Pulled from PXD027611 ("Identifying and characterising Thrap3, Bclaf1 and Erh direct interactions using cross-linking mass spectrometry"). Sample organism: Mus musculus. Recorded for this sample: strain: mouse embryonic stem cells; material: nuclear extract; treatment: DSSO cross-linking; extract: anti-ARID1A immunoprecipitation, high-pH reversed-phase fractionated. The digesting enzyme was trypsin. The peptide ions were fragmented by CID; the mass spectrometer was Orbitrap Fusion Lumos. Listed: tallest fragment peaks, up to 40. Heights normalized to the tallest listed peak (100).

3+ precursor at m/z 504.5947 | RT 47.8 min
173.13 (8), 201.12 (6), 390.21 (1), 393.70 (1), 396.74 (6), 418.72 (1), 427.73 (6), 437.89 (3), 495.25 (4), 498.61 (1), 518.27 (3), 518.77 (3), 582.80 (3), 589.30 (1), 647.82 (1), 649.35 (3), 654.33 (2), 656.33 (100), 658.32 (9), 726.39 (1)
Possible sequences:
1. SIFQHIQS[Dehydrated]AQSQR	probable
Intensity explained: 90%; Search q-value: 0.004; Protein: Thyroid hormone receptor-associated protein 3 (Thrap3, Q569Z6); Observed mass: 1510.762 Da
Fragment matches: 656.33: y11 2+; 658.32: y6; 173.13: a2; 201.12: b2; 427.73: b7 2+; 437.89: y11 3+; 582.80: y10 2+; 518.77: y9 2+; 518.27: y4; 393.70: y7 2+; 647.82: y11-NH3 2+; 589.30: y5; 418.72: b7-H2O 2+; 390.21: y3; 726.39: b6